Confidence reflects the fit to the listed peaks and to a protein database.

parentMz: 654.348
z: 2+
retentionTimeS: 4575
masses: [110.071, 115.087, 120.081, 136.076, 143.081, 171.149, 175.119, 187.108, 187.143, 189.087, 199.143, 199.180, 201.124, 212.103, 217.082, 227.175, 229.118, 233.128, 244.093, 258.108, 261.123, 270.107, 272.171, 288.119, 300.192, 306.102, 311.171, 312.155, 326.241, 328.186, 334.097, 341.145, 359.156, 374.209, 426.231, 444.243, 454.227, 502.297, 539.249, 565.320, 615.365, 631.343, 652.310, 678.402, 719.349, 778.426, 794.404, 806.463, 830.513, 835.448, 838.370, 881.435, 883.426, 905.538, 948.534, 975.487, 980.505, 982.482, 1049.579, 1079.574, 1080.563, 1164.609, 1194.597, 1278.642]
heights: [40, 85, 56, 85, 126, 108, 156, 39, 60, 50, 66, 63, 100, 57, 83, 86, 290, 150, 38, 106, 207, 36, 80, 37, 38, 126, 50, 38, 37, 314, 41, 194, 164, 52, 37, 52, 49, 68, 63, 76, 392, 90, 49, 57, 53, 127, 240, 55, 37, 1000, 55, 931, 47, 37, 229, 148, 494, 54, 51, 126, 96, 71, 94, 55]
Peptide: LDVVSYEEVVR - 99%
Modifications: none; Molecular formula: C58H94N14O20; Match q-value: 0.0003; Residues whose order the peaks leave open: E8-V10
Labelled peaks: 136.08 (immonium Y); 175.12 (y1+); 201.12 (a2+); 229.12 (b2+); 300.19 (a3+); 328.19 (b3+); 502.30 (y4+); 631.34 (y5+); 794.40 (y6+); 881.44 (y7+); 980.51 (y8+); 1079.57 (y9+); 1194.60 (y10+)
Likely co-fragmented peptide: AADTIGYPVMIR (2+, m/z 653.84): 143.08 (b2+); 258.11 (b3+); 359.16 (b4+); 615.37 (y5+); 778.43 (y6+); 835.45 (y7+); 948.53 (y8+); 1049.58 (y9+); 1164.61 (y10+)

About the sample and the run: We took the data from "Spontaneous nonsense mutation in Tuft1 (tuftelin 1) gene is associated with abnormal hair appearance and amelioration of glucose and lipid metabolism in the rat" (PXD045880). Origin (species): Rattus norvegicus. Experimental condition: strain: BXH6 recombinant inbred; material: liver; genotype: Tuft1 nonsense mutant. Digestion was done with trypsin. Note that the data were acquired on Orbitrap Exploris 480 with HCD fragmentation.